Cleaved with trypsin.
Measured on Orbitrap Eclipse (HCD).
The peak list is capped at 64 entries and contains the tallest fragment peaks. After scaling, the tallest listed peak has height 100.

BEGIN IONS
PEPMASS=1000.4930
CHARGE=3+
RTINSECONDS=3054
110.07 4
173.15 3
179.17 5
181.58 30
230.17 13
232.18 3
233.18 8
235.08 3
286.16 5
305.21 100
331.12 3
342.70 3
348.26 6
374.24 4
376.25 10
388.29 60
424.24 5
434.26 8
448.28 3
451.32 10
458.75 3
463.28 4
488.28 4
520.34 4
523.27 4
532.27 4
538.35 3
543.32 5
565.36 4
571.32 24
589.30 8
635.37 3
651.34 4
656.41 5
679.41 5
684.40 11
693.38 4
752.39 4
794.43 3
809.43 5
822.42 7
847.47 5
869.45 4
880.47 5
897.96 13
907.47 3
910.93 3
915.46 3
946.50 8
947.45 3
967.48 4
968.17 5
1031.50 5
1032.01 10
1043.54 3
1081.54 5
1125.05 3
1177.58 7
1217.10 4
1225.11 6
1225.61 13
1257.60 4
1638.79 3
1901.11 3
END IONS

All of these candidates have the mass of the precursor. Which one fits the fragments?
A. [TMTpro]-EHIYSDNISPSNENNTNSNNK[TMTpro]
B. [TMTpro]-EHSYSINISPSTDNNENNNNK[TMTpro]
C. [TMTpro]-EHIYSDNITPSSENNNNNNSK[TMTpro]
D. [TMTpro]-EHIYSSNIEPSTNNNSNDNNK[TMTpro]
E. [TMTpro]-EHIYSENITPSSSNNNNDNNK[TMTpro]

Answer: E

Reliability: near certain
Assigned peaks:
mz,ion
305.21,tag ion
571.32,b2+
684.40,b3+
451.32,y1+
589.30,b7++
434.26,b1+
1177.58,b7+
286.16,b2++
847.47,b4+
679.41,y3+
656.41,a3+
543.32,a2+
424.24,b4++
565.36,y2+
532.27,b6++
110.07,Imm-H
523.27,b6-H2O++
342.70,b3++
331.12,internal SEN
794.43,y4+
458.75,b5-H2O++